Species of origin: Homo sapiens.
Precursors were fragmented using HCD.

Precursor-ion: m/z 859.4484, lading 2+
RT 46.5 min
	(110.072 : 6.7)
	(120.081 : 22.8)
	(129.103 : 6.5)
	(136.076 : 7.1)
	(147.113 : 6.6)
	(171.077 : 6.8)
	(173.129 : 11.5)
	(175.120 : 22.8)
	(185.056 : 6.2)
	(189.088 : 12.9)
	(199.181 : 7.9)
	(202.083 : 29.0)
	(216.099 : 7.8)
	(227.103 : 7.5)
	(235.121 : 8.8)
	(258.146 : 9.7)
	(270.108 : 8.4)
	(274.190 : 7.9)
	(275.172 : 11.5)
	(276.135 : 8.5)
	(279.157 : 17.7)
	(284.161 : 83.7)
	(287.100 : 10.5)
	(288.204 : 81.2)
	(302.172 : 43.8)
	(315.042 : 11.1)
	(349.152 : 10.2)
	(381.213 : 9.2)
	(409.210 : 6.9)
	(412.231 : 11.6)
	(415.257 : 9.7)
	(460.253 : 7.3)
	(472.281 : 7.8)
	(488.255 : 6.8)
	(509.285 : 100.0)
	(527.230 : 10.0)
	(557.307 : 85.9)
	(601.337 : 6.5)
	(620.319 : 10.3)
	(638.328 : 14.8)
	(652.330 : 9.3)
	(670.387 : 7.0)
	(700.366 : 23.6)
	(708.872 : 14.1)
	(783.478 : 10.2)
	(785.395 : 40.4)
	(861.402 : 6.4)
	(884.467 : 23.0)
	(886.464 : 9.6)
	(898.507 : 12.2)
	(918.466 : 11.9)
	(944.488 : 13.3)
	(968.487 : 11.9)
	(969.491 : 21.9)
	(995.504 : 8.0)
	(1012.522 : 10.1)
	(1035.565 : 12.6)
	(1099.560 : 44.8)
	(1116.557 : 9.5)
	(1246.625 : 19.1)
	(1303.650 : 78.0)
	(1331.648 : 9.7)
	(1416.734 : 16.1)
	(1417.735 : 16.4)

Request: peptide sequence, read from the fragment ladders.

Precursor record: m/z 859.4484 | charge 2+ | neutral mass 1716.882 Da.

y series read C-terminus first; origin at water plus a proton (19.018):
y1 147.113: +128.095 = K
y2 275.172: +128.059 = Q
y3 412.231: +137.059 = H
y4 509.285: +97.054 = P
y5 638.328: +129.043 = E
y6 785.395: +147.067 = F
y7 884.467: +99.072 = V
y8 1012.522: +128.055 = Q
y9 1099.560: +87.038 = S
y10 1246.625: +147.065 = F
y11 1303.650: +57.025 = G
y12 1416.734: +113.084 = L/I
From the last y ion up to MH+: 301.16 = a stretch that the mass alone does not identify

b ions read from the N-terminal end; the starting point is a proton (1.007):
b2 189.088: +188.081 = a gap that fits G + M, or S + T (order open)
b3 302.172: +113.084 = L/I
b4 415.257: +113.085 = L/I
b5 472.281: +57.024 = G

Partial sequence: [gap 188.081]LLGFSQVFEPHQK. Each L may be isoleucine.

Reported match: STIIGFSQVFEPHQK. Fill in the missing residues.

188.081: ST, 188.080 by calculation
Total: 1716.884 Da calculated, 1716.882 Da from the precursor.

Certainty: almost certain
Assignments:
ion	m/z
H immonium	110.072
F immonium	120.081
y1-H2O	129.103
y1	147.113
b2-H2O	171.077
b2	189.088
internal SQ	216.099
internal EP	227.103
internal PH	235.121
y2-NH3	258.146
y2	275.172
b3-H2O	284.161
b3	302.172
y3	412.231
b4	415.257
b5	472.281
y4	509.285
b6-H2O	601.337
y5-H2O	620.319
y5	638.328
y11(2+)	652.330
y12(2+)	708.872
y6	785.395
y7	884.467
y8-NH3	995.504
y8	1012.522
y9	1099.560
y10	1246.625
y11	1303.650
y12	1416.734
y12 isotope	1417.735